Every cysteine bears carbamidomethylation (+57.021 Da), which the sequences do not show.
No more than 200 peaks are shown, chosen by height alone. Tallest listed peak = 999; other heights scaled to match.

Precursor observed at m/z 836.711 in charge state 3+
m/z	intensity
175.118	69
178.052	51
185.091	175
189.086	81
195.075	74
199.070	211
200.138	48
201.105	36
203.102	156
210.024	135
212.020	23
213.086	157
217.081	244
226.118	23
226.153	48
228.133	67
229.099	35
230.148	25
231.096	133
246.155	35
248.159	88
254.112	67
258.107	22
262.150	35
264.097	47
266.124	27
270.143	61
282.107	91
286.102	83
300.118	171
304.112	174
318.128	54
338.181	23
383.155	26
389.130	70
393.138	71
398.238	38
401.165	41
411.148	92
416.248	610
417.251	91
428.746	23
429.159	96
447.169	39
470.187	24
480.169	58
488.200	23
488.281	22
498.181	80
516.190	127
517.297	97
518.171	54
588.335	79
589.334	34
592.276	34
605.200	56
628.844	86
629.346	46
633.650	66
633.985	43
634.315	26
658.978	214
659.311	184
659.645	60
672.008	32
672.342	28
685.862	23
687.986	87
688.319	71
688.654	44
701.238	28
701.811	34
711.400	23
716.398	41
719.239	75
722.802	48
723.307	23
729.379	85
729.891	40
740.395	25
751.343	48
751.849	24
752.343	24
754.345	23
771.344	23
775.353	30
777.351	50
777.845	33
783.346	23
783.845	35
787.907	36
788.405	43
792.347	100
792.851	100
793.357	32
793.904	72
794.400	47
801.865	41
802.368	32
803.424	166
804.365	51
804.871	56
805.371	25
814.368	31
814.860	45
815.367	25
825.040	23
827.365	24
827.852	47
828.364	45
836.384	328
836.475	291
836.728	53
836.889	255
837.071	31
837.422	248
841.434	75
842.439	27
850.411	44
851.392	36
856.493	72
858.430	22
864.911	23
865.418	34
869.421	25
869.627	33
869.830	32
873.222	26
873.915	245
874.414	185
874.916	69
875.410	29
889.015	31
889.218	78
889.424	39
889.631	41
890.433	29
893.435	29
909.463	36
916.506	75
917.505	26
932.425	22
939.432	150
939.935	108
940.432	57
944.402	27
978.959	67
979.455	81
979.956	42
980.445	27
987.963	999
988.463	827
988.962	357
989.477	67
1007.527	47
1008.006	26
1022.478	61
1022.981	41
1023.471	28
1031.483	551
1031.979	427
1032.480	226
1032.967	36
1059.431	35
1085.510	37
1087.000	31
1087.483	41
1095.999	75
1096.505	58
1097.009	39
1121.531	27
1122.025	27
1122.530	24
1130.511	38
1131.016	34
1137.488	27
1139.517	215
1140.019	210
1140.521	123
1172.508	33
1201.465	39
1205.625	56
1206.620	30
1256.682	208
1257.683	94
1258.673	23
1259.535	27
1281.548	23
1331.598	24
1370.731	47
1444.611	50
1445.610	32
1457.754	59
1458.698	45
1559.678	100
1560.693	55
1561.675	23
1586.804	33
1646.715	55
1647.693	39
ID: ETSESPMCESNPKDISQATPATK
ID confidence: 99%
Competing matches: none in contention
Modified residues: only the fixed ones
Elemental formula: C101H166N28O42S2
Matched intensity: 62%
Protein match: G patch domain-containing protein 8 (Gpatch8, A2A6A1)
Location: 499-521
Order taken from the database: E1-T2, P12-D14, P20-A21, T22-K23
Peaks accounted for:
987.963  y18++
988.463  y18++ M+1
416.248  y4+
1031.483  y19++
1031.979  y19++ M+1
988.962  y18++ M+2
873.915  y16++
217.081  internal SE
1032.480  y19++ M+2
1139.517  y21++
199.070  internal SE-H2O
1140.019  y21++ M+1
1256.682  y12+
874.414  y16++ M+1
185.091  internal SP
304.112  internal SES
300.118  b3-H2O+
803.424  y8+
213.086  b2-H2O+
203.102  a2+
939.432  y17++
231.096  b2+
516.190  b5-H2O+
1140.521  y21++ M+2
939.935  y17++ M+1
517.297  y5+
429.159  b4-H2O+
1257.683  y12+ M+1
417.251  y4+ M+1
248.159  y2+
628.844  y12++
729.379  y14++
286.102  internal SES-H2O
979.455  y18-H2O++ M+1
189.086  internal TS
588.335  y6+
1095.999  y20++
719.239  internal PMCESN
916.506  y9+
793.904  y15++
389.130  internal PMC
874.916  y16++ M+2
978.959  y18-H2O++
989.477  y18++ M+3
1022.478  y19-H2O++
270.143  internal ATP
1457.754  y14+
1096.505  y20++ M+1
940.432  y17++ M+2
605.200  internal PMCES
518.171  internal PMCE
318.128  b3+
226.153  internal PK
1370.731  y13+
794.400  y15++ M+1
629.346  y12++ M+1
979.956  y18-H2O++ M+2
716.398  y7+
401.165  internal SESP
1022.981  y19-H2O++ M+1
1087.483  y20-NH3++
729.891  y14++ M+1
1097.009  y20++ M+2
447.169  b4+
1130.511  y21-H2O++
398.238  y4-H2O+
201.105  internal PM-CO
1032.967  y19++ M+3
229.099  internal PM
589.334  y6+ M+1
865.418  y16-H2O++ M+1
1131.016  y21-H2O++ M+1
1586.804  y15+
1172.508  b22-H2O++
1087.000  y20-H2O++
875.410  y16++ M+3
1023.471  y19-H2O++ M+2
980.445  y18-H2O++ M+3
917.505  y9+ M+1
230.148  y2-H2O+
864.911  y16-H2O++
1258.673  y12+ M+2
685.862  y13++

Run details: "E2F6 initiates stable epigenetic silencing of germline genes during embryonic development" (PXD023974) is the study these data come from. Sampled organism(s): Mus musculus. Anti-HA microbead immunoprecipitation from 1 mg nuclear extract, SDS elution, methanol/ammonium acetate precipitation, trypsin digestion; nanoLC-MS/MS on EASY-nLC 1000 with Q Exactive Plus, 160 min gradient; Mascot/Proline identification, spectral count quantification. Sample conditions: strain: E14TG2a embryonic stem cells; material: nuclear extract; genotype: 3xHA-E2F6 expressing; treatment: anti-HA immunoprecipitation. Note that the instrument was Q Exactive Plus.